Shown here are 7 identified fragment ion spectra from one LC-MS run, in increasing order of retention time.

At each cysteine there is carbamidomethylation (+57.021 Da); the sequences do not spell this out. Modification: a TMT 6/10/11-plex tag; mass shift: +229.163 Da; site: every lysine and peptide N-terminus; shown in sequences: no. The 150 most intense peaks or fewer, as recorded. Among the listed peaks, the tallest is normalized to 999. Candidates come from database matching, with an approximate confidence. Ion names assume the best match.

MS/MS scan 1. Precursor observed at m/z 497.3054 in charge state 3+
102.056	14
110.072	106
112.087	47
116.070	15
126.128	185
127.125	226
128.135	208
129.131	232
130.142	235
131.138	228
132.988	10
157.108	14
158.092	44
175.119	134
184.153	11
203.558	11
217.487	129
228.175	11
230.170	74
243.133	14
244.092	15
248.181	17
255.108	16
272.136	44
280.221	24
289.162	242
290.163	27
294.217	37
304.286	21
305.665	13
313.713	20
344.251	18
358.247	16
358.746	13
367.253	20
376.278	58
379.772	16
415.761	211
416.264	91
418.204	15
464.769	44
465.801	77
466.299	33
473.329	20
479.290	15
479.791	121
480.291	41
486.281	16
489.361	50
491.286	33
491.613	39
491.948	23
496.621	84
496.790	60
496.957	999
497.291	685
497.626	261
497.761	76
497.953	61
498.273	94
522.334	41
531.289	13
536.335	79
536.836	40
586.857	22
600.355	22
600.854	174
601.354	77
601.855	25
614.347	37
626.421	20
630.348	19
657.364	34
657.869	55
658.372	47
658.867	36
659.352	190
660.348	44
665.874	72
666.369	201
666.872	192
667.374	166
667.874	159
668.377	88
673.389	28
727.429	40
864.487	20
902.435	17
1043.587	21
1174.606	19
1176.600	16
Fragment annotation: y1 +K 376.278 | y2 +I 489.361 | y3 +H 626.421 | y3^2 313.713 | b2 +QQ 486.281 | b3 +Q 614.347 | b4 +I 727.429 | b5 +H 864.487 | Imm-H 110.072 | whole tag 230.170 | reporter ion 126.128 | reporter ion 127.125 | reporter ion 128.135 | reporter ion 129.131 | reporter ion 130.142 | reporter ion 131.138
Assignment: QQQIHHIK, very likely, 90%
Modified residues: only the fixed ones; Calculated monoisotopic mass: 1488.8931 Da; Precursor mass error: +0.9 ppm

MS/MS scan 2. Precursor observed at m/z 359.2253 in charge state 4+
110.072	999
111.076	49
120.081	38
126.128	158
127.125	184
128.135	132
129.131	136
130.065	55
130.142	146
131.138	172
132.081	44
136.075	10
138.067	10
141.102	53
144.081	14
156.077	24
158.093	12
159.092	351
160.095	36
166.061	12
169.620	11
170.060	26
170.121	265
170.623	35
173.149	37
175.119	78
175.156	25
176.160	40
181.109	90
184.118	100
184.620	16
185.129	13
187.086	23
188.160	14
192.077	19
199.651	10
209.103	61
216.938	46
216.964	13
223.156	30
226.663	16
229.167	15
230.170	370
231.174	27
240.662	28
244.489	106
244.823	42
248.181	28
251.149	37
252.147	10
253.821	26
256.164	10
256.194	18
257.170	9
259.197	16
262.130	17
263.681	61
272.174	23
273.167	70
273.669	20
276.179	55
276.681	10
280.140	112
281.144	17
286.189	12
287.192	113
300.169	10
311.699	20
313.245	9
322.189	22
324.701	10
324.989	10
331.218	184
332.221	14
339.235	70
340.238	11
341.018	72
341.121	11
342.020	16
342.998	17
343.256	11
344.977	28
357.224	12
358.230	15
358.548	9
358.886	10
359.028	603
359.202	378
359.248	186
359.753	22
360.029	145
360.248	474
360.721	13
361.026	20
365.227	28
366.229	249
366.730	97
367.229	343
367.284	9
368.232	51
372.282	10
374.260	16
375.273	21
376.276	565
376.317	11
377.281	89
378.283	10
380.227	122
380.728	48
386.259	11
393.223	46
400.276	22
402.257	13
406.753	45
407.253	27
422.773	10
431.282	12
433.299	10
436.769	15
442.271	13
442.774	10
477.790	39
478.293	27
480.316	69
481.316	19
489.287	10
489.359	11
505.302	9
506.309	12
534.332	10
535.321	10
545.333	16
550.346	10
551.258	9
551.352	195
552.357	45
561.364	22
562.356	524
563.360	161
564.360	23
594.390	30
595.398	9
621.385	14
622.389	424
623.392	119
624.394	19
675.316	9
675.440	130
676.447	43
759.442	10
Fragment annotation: y1 +K 376.276 | y2 +W 562.356 | y3 +L 675.440 | y4^2 +H 406.753 | y5^2 +A 442.271 | y6^2 +A 477.790 | y7^2 +L 534.332 | b1 +H 367.229 | b1^2 184.118 | b2 +L 480.316 | b2^2 240.662 | b3 +A 551.352 | b3^2 276.179 | b4 +A 622.389 | b4^2 311.699 | b5 +H 759.442 | b5^2 380.227 | b5^3 253.821 | b6^2 +L 436.769 | y2-17 545.333 | y2-17^2 273.167 | a1 339.235 | a4 594.390 | internal AH-28 181.109 | internal LA 185.129 | internal AH 209.103 | internal HL-28 223.156 | internal HL 251.149 | internal LAA 256.164 | internal LW-28 272.174 | internal AAH 280.140 | internal LW 300.169 | internal AHL 322.189 | internal LAAH 393.223 | Imm-H 110.072 | Imm-W 159.092 | whole tag 230.170 | reporter ion 126.128 | reporter ion 127.125 | reporter ion 128.135 | reporter ion 129.131 | reporter ion 130.142 | reporter ion 131.138 | Imm-H M+1 111.076 | Imm-W M+1 160.095 | b1^2 M+1 184.620 | whole tag M+1 231.174 | y2-17^2 M+1 273.669 | b3^2 M+1 276.681 | internal AAH M+1 281.144 | a1 M+1 340.238 | b1 M+1 368.232 | y1 M+1 377.281 | y1 M+2 378.283 | b5^2 M+1 380.728 | y4^2 M+1 407.253 | y5^2 M+1 442.774 | y6^2 M+1 478.293 | b2 M+1 481.316 | b3 M+1 552.357 | y2 M+1 563.360 | y2 M+2 564.360 | a4 M+1 595.398 | b4 M+1 623.392 | b4 M+2 624.394 | y3 M+1 676.447
Assignment: HLAAHLWK, near certain, 99%
Modified residues: only the fixed ones; Calculated monoisotopic mass: 1432.8709 Da; Precursor mass error: +0.8 ppm

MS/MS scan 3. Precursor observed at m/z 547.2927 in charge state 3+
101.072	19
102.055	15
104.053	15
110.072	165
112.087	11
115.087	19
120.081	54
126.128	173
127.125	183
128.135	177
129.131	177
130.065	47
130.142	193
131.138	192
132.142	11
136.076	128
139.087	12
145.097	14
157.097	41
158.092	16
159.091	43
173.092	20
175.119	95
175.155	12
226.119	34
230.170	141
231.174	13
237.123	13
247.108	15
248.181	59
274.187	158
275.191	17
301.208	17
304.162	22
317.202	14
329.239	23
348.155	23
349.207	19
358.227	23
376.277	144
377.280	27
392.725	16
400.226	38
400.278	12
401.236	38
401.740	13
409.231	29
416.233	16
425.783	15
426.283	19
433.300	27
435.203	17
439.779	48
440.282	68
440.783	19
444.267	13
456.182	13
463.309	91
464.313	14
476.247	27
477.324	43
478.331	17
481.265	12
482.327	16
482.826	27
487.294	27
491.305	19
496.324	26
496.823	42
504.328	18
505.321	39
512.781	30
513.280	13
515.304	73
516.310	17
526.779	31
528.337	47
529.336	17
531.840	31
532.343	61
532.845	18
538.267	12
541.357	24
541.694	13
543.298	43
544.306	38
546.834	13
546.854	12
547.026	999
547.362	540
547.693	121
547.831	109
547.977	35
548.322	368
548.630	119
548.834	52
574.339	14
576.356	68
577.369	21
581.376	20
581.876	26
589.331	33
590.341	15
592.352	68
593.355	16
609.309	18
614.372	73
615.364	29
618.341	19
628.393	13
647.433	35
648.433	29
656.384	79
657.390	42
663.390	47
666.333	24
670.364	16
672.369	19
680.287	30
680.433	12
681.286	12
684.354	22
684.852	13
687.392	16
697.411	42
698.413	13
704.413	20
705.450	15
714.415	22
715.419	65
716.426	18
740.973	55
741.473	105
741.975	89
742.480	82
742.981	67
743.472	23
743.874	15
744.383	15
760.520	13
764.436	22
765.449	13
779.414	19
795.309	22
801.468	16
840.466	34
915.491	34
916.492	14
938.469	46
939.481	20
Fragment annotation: y1 +R 175.119 | y3 +PH 409.231 | y5 +QE 666.333 | y6 +I 779.414 | b1 +V 329.239 | b2 +A 400.278 | b3 +Q 528.337 | b4 +W 714.415 | y1-17 158.092 | Imm-Q 101.072 | Imm-E 102.055 | Imm-M 104.053 | Imm-H 110.072 | Imm-R-17 112.087 | Imm-W 159.091 | whole tag 230.170 | reporter ion 126.128 | reporter ion 127.125 | reporter ion 128.135 | reporter ion 129.131 | reporter ion 130.142 | reporter ion 131.138 | reporter ion M+1 132.142 | whole tag M+1 231.174 | b3 M+1 529.336
Assignment: VAQWM(+15.99)IQEPHR, very likely, 90%
Modified residues: oxidation on M5; Calculated monoisotopic mass: 1638.8503 Da; Precursor mass error: +3.6 ppm

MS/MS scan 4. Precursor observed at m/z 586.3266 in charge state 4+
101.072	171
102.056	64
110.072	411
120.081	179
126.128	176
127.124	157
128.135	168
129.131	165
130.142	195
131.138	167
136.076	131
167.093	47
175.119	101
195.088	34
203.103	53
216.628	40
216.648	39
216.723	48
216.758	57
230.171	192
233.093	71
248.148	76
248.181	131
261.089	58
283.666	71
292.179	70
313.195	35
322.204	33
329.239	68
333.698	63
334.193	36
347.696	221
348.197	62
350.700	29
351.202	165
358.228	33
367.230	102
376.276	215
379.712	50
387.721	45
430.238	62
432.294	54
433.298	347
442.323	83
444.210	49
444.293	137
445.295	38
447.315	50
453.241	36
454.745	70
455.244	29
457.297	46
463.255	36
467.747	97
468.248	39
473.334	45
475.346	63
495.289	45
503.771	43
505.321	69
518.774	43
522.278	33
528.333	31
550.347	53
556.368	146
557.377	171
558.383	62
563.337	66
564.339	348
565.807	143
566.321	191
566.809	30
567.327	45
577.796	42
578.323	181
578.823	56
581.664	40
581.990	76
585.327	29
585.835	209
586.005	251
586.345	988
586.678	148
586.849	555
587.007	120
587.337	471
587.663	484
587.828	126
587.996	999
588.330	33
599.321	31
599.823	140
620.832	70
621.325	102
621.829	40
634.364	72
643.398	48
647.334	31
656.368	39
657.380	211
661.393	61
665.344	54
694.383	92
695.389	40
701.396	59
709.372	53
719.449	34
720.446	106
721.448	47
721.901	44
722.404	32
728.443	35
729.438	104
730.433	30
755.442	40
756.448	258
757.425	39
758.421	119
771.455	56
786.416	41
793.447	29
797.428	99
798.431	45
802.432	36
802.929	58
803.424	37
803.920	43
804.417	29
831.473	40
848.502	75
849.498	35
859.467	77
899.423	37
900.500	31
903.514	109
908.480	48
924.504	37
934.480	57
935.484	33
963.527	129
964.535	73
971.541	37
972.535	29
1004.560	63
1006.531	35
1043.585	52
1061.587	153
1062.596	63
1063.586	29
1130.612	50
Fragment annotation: y1 +K 376.276 | y2 +E 505.321 | y3 +E 634.364 | y4 +Y 797.428 | y5 +H 934.480 | y5^2 467.747 | y7 +PV 1130.612 | y7^2 565.807 | y10^2 +ALQ 721.901 | y11^2 +E 786.416 | b1 +V 329.239 | b2 +L 442.323 | b3 +N 556.368 | b4 +S 643.398 | b5 +Q 771.455 | b6 +E 900.500 | b7 +A 971.541 | y8-18^2 620.832 | y8-17^2 621.325 | Imm-Q 101.072 | Imm-E 102.056 | Imm-H 110.072 | Imm-Y 136.076 | whole tag 230.171 | reporter ion 126.128 | reporter ion 127.124 | reporter ion 128.135 | reporter ion 129.131 | reporter ion 130.142 | reporter ion 131.138 | y5^2 M+1 468.248 | y8-17^2 M+1 621.829 | y10^2 M+1 722.404 | y4 M+1 798.431 | y5 M+1 935.484
Assignment: VLNSQEALQPVHYEEK, near certain, 99%
Modified residues: only the fixed ones; Calculated monoisotopic mass: 2341.2684 Da; Precursor mass error: +3.8 ppm

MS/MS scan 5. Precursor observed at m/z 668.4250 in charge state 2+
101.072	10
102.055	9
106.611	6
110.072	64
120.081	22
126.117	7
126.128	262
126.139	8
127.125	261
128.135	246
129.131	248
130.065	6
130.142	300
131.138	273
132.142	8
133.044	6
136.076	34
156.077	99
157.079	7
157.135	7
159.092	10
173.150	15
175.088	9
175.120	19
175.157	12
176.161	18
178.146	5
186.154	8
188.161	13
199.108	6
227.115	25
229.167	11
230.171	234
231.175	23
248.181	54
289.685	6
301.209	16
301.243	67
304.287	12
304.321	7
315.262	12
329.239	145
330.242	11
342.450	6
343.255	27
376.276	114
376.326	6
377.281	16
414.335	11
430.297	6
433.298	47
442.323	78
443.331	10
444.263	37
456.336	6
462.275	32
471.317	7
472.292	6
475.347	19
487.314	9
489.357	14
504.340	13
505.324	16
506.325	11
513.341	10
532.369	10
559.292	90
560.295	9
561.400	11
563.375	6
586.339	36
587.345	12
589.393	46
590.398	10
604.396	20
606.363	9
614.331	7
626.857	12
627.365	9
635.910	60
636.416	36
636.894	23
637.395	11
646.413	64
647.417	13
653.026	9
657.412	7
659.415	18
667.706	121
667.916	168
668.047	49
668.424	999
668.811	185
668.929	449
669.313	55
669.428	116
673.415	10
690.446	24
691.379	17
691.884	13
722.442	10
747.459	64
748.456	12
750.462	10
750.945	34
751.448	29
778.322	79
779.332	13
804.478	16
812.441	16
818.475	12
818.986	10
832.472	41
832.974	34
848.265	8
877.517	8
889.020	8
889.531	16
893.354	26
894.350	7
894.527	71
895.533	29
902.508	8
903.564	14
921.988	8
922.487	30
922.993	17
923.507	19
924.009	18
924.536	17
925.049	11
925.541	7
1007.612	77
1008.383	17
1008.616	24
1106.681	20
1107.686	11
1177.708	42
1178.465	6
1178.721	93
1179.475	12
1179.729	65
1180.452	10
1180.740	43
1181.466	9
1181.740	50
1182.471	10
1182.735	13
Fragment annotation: y1 +K 376.276 | y2 +G 433.298 | y3 +V 532.369 | y5 +GG 646.413 | y7 +FT 894.527 | y8 +I 1007.612 | b1 +V 329.239 | b2 +I 442.323 | b3 +F 589.393 | b4 +T 690.446 | b5 +G 747.459 | b6 +G 804.478 | b7 +V 903.564 | a1 301.243 | a3 561.400 | parent-18^2 659.415 | parent^2 668.424 | Imm-F 120.081 | whole tag 230.171 | reporter ion 126.117 | reporter ion 126.128 | reporter ion 127.125 | reporter ion 128.135 | reporter ion 129.131 | reporter ion 130.142 | reporter ion 131.138 | reporter ion M+1 132.142 | whole tag M+1 231.175 | b1 M+1 330.242 | y1 M+1 377.281 | b2 M+1 443.331 | b3 M+1 590.398 | y5 M+1 647.417 | parent^2 M+1 668.929 | parent^2 M+2 669.428 | b5 M+1 748.456 | y7 M+1 895.533 | y8 M+1 1008.616
Assignment: VIFTGGVGK, near certain, 99%
Modified residues: only the fixed ones; Calculated monoisotopic mass: 1334.8328 Da; Precursor mass error: +2.0 ppm

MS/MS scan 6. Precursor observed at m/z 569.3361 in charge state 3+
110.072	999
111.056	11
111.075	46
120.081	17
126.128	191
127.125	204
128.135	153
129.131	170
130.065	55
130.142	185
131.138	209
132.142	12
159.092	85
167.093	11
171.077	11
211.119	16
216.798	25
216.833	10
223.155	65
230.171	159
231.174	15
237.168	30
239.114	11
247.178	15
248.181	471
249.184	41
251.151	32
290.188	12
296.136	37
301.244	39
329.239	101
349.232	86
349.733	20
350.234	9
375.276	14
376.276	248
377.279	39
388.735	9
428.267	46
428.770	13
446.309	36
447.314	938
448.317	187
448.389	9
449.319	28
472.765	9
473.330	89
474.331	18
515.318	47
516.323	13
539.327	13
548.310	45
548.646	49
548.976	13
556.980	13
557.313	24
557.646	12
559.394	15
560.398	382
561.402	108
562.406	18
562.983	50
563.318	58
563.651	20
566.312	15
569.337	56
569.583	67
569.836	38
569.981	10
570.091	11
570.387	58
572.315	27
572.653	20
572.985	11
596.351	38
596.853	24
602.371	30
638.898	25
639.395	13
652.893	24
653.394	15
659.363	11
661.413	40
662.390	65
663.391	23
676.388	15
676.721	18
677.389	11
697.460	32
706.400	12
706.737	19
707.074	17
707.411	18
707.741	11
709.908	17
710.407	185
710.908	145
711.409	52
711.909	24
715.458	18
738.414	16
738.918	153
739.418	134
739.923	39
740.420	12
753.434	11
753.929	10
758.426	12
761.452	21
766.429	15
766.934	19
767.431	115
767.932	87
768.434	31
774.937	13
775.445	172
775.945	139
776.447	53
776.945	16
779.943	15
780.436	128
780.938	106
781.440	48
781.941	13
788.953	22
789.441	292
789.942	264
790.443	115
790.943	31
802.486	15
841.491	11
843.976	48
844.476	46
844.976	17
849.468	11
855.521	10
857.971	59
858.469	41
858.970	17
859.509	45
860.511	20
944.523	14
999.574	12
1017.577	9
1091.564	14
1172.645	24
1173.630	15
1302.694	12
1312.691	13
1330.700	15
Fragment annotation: y1 +K 376.276 | y2 +P 473.330 | y2^2 237.168 | y4 +TS 661.413 | b4 602.371 | b5 +L 715.458 | b6 +S 802.486 | b7 +G 859.509 | b7-18 841.491 | parent^3 569.337 | Imm-W 159.092 | whole tag 230.171 | reporter ion 126.128 | reporter ion 127.125 | reporter ion 128.135 | reporter ion 129.131 | reporter ion 130.142 | reporter ion 131.138 | reporter ion M+1 132.142 | whole tag M+1 231.174 | y1 M+1 377.279 | y2 M+1 474.331 | b7 M+1 860.511
Assignment: LTGTLSGWTSPK, very likely, 90%
Modified residues: only the fixed ones; Calculated monoisotopic mass: 1704.9816 Da; Precursor mass error: +2.8 ppm

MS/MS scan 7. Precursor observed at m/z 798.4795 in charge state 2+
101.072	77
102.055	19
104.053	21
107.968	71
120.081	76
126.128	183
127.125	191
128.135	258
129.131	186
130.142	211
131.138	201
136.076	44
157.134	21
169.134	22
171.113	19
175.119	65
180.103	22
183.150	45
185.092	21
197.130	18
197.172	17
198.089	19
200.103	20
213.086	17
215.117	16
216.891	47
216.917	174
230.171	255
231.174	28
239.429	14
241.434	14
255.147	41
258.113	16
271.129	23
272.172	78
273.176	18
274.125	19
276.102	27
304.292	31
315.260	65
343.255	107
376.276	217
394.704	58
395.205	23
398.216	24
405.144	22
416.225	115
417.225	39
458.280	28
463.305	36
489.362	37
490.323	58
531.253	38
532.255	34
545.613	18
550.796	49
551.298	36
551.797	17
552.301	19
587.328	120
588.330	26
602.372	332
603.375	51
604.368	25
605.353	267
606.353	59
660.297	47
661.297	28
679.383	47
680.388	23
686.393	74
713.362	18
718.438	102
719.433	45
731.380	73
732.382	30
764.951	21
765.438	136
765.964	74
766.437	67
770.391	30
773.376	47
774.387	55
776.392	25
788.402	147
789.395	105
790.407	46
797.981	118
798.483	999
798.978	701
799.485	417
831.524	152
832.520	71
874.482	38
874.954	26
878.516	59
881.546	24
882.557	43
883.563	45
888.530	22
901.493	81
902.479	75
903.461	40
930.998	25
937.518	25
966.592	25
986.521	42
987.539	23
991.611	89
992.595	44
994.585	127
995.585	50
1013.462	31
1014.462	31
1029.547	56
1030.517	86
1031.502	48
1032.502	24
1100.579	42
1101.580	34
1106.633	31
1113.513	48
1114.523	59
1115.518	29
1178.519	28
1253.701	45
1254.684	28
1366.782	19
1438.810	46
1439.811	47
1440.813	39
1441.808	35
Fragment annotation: y1 +K 376.276 | y3 +PE 602.372 | y4 +Y 765.438 | y5 +L 878.516 | y6 +L 991.611 | y7 +D 1106.633 | y8 +F 1253.701 | b1 +L 343.255 | b2 +F 490.323 | b3 +D 605.353 | b4 +L 718.438 | b5 +L 831.524 | b6 +Y 994.585 | a1 315.260 | a6 966.592 | parent^2 798.483 | Imm-E 102.055 | Imm-F 120.081 | Imm-Y 136.076 | whole tag 230.171 | reporter ion 126.128 | reporter ion 127.125 | reporter ion 128.135 | reporter ion 129.131 | reporter ion 130.142 | reporter ion 131.138 | whole tag M+1 231.174 | y3 M+1 603.375 | b3 M+1 606.353 | y4 M+1 766.437 | parent^2 M+1 798.978 | parent^2 M+2 799.485 | b5 M+1 832.520 | b6 M+1 995.585
Assignment: LFDLLYPEK, near certain, 99%
Modified residues: only the fixed ones; Calculated monoisotopic mass: 1594.9376 Da; Precursor mass error: +4.3 ppm

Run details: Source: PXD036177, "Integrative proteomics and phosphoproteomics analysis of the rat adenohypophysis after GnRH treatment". Taxon: Rattus norvegicus. Recorded for this sample: material: adenohypophysis; multiplexed conditions: negative control and GnRH (gonadorelin) treated. Proteins were cut into peptides with trypsin. For these measurements the instrument was Q Exactive HF and fragmentation was done by HCD.